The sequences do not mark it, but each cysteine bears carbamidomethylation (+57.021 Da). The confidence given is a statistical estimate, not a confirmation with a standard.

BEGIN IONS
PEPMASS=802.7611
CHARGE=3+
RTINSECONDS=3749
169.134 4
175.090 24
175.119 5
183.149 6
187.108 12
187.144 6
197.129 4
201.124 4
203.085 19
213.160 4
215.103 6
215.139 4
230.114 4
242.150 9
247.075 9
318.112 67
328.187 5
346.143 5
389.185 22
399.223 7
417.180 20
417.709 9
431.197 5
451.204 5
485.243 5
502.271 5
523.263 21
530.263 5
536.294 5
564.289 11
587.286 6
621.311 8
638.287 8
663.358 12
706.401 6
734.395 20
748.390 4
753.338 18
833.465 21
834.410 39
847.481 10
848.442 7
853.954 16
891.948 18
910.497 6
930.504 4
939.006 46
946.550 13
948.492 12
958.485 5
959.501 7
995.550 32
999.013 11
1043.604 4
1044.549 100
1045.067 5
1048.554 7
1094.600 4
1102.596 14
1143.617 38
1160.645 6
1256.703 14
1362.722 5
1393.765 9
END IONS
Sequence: AMDVLGIGQQHIVPLPVDANYR (prob. 99%)
Mods: none | Chemical formula: C107H172N30O31S | Theoretical neutral mass: 2405.2525 Da | Precursor error: +3.7 ppm | Share of listed intensity explained: 69% | Cleavages seen: 14 of 21 | Source protein: Tyrosine decarboxylase (GPY51_04010, A0A6L9JNR2) | Residues: 251-272 | Neutral mass: 2405.261 Da
Peak assignments: 175.119 = y1 | 523.263 = y4 | 638.287 = y5 | 834.410 = y7 | 417.709 = y7^2 | 1044.549 = y9 | 1143.617 = y10 | 1256.703 = y11 | 1393.765 = y12 | 853.954 = y15^2 | 910.497 = y16^2 | 939.006 = y17^2 | 995.550 = y18^2 | 1102.596 = y20^2 | 203.085 = b2 | 318.112 = b3 | 417.180 = b4 | 530.263 = b5 | 587.286 = b6 | 1362.722 = b13 | 175.090 = a2 | 389.185 = a4 | 502.271 = a5 | 169.134 = int. VP-28 | 187.108 = int. DV-28 | 197.129 = int. VP | 213.160 = int. VL | 215.103 = int. DV | 247.075 = int. MD | 328.187 = int. DVL | 346.143 = int. MDV | 451.204 = int. GQQH

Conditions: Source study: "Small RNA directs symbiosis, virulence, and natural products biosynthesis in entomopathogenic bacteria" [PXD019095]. This sample is of Photorhabdus laumondii origin. Proteins were subjected to digestion with trypsin. Acquisition instrument: Q Exactive.